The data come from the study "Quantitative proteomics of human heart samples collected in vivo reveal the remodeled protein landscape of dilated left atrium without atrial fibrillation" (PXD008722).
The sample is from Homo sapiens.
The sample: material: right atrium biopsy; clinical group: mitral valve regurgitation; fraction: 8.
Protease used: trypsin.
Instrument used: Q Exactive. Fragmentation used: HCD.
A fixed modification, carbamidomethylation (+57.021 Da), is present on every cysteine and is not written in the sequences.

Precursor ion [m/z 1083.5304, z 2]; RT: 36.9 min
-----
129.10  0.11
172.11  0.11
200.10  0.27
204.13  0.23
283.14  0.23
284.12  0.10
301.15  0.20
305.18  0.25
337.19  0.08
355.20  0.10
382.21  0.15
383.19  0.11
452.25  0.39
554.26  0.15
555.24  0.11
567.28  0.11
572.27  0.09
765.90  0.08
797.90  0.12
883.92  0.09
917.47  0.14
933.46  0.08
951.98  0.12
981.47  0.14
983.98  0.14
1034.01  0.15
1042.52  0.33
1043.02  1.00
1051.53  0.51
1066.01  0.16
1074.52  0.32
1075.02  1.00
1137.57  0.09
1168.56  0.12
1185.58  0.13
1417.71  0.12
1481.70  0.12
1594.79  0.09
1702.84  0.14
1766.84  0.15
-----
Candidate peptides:
1. QATVGDINTERPGM[Oxidation]LDFTGK [0.99]
Mods: oxidation on M14
Chemical formula: C91H148N26O33S
Theoretical neutral mass: 2165.0423 Da
Share of listed intensity explained: 78%
Measured neutral mass: 2165.046 Da
Residues the ladder does not order: Q1-A2, G5-D6, N8-E10, P12-L15, G19-K20
Peak identities:
204.13  y(2)
305.18  y(3)
452.25  y(4)
567.28  y(5)
981.47  y(9)
1137.57  y(10)
1481.70  y(13)
1594.79  y(14)
797.90  y(14) 2+
1766.84  y(16)
883.92  y(16) 2+
933.46  y(17) 2+
983.98  y(18) 2+
200.10  b(2)
301.15  b(3)
572.27  b(6)
1185.58  b(11)
129.10  y(1)-H2O
917.47  y(9)-CH4SO
1417.71  y(13)-CH4SO
765.90  y(14)-CH4SO 2+
1702.84  y(16)-CH4SO
951.98  y(18)-CH4SO 2+
283.14  b(3)-H2O
284.12  b(3)-NH3
382.21  b(4)-H2O
383.19  b(4)-NH3
554.26  b(6)-H2O
555.24  b(6)-NH3
1168.56  b(11)-NH3
172.11  a(2)
1051.53  parent-CH4SO 2+
1074.52  parent-H2O 2+
1075.02  parent-NH3 2+